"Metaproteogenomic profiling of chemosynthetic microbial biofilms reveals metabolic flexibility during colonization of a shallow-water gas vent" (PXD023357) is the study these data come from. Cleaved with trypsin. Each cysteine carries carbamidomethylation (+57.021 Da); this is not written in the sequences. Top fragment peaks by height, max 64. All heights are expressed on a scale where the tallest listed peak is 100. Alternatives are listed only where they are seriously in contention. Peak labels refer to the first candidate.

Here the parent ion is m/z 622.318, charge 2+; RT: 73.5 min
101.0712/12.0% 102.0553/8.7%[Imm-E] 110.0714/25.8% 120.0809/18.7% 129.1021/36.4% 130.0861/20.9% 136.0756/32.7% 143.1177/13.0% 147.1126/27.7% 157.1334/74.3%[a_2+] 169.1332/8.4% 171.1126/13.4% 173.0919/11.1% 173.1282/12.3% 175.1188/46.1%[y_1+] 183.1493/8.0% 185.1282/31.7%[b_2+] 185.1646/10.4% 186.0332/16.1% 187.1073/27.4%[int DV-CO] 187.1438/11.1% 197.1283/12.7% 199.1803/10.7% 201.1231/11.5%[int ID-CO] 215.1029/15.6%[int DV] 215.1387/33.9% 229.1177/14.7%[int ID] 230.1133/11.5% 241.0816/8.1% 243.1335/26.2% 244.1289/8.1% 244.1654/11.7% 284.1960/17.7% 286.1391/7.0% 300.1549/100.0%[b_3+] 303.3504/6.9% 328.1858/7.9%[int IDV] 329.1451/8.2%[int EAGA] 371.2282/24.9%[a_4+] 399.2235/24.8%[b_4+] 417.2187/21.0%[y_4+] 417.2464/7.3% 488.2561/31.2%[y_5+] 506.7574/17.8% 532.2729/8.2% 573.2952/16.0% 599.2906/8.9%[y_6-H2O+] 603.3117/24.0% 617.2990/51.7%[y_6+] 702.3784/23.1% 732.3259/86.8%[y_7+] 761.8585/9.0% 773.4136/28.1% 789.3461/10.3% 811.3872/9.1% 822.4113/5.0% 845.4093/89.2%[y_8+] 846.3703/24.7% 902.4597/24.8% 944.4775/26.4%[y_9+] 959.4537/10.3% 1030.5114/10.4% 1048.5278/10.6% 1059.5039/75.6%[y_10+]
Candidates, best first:
- AIDVIDEAGANR [very strong]
Modified residues: none; Chemical formula: C51H86N16O20; Cleavages seen: 8 of 11; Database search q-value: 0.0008; Measured neutral mass: 1242.621 Da; Order taken from the database: A1-I2, G9-N11